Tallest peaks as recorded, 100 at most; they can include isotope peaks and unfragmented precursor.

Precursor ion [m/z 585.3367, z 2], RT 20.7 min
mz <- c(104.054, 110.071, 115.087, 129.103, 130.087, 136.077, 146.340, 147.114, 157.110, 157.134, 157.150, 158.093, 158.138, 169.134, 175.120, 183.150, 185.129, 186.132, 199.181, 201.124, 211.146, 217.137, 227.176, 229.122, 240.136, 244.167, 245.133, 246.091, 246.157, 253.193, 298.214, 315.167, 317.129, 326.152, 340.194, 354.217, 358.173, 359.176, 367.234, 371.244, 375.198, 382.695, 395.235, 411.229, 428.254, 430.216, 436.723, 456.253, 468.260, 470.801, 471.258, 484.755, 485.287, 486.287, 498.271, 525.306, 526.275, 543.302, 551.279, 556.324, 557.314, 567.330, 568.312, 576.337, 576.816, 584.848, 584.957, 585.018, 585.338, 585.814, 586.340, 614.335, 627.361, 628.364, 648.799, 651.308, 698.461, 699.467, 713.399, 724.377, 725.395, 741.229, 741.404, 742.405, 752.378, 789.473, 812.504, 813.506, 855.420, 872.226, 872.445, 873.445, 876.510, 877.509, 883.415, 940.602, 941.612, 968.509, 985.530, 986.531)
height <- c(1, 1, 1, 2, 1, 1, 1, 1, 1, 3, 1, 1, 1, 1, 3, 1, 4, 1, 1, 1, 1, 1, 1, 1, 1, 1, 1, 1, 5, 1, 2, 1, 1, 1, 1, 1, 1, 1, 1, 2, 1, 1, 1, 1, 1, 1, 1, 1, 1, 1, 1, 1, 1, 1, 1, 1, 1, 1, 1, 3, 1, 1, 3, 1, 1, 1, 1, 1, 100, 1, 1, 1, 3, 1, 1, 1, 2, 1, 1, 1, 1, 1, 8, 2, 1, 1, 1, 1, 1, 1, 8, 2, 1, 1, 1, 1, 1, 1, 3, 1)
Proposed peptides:
  ALLMNAANPVR - 0.90
Mods: none
Chemical formula: C50H88N16O14S
Precursor error: +17.2 ppm
Explained intensity: 29%
Bonds covered: 8 of 10
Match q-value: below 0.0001
From protein: Nitrate reductase (DEACI_2562, A0A8S0WZB7)
Residues: 526-536
Species: Acididesulfobacillus acetoxydans
Order taken from the database: A1-L2, P9-V10
Marked peaks:
mz,ion
104.054,imm. M
157.110,y1-H2O
157.134,a2
158.093,y1-NH3
158.138,a2 M+1
175.120,y1
185.129,b2
186.132,b2 M+1
199.181,internal LL-CO
217.137,internal LM-CO
227.176,internal LL
245.133,internal LM
246.091,internal MN
298.214,b3
317.129,internal MNA
354.217,y3-NH3
359.176,internal LMN
371.244,y3
430.216,internal LMNA
436.723,y8^2
468.260,y4-NH3
484.755,y9-NH3^2
485.287,y4
486.287,y4 M+1
526.275,b5-NH3
543.302,b5
556.324,y5
576.816,p-NH3^2
586.340,a6
614.335,b6
627.361,y6
628.364,y6 M+1
724.377,y7-NH3
741.404,y7
742.405,y7 M+1
855.420,y8-NH3
872.445,y8
873.445,y8 M+1
968.509,y9-NH3
985.530,y9
986.531,y9 M+1
Probable second peptide in the scan: VEKNPLLSLR (2+), giving b2 229.122, b4 471.258, b5 568.312, y6 698.461, y7 812.504, y8 940.602

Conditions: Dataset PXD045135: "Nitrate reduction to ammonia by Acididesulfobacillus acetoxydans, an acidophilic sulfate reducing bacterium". The sample analysed here came from Acididesulfobacillus acetoxydans. Experimental condition: strain: DSM 29876; material: cells; medium: anoxic basal medium with glycerol and yeast extract; time: mid-exponential phase; treatment: nitrate as electron acceptor (20 mM nitrate). Digested with trypsin. Tandem mass spectra were obtained on Orbitrap Exploris 480 by means of HCD fragmentation.